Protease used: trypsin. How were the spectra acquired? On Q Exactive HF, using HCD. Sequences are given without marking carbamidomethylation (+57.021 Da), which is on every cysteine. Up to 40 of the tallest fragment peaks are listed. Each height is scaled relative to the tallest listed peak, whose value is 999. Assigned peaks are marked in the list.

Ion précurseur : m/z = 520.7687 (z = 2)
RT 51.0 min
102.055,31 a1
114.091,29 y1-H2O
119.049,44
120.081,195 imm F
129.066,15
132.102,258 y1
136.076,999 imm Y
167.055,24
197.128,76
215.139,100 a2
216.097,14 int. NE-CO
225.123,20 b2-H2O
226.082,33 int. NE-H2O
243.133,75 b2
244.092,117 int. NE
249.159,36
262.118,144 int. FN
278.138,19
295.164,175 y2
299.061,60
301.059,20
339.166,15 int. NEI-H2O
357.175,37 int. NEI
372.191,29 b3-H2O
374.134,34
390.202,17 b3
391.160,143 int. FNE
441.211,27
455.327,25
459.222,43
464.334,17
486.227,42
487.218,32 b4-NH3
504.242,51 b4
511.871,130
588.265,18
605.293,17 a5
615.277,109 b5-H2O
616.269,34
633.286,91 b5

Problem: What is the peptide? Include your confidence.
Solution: {"EIFNEIYL": "confident, 99%"}

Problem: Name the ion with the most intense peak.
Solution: The peak at m/z 136.076 is assigned to imm Y, which represents the immonium ion of tyrosine.

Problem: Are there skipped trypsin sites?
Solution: None.

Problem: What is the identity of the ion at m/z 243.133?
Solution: The peak at m/z 243.133 belongs to b2, i.e. the first 2 residues (EI), charge 1+.

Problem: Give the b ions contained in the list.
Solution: b2, b3, b4 and b5.